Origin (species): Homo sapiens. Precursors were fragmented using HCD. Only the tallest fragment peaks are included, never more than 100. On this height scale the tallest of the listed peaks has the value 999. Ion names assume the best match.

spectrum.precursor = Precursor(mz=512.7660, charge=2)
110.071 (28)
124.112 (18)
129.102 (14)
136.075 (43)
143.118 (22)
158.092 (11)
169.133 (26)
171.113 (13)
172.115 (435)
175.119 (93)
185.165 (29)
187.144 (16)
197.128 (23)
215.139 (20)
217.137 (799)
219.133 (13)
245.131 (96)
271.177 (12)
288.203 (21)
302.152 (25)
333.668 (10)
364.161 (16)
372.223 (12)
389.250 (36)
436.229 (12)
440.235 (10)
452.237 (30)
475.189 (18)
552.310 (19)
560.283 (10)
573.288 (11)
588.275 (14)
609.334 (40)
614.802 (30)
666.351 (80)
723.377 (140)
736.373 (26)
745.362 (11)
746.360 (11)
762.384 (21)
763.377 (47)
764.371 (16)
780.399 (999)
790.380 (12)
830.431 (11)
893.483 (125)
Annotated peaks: Y immonium (136.08); internal LG-CO (143.12); y1-NH3 (158.09); internal LG (171.11); y1 (175.12); internal TI-CO (187.14); internal TI-H2O (197.13); internal TI (215.14); a2 (217.14); b2 (245.13); y2-NH3 (271.18); y2 (288.20); b3 (302.15); y3-NH3 (372.22); y3 (389.25); y4 (552.31); y5 (609.33); y6 (666.35); y7 (723.38); y8-H2O (762.38); y8-NH3 (763.38); y8 (780.40); y9 (893.48)
Leading candidate: MLGGGGYTIR
Conf.: firm, 99%
Mods: none
Precursor error: +0.3 ppm
Precursor neutral mass: 1023.517 Da
Order taken from the database: none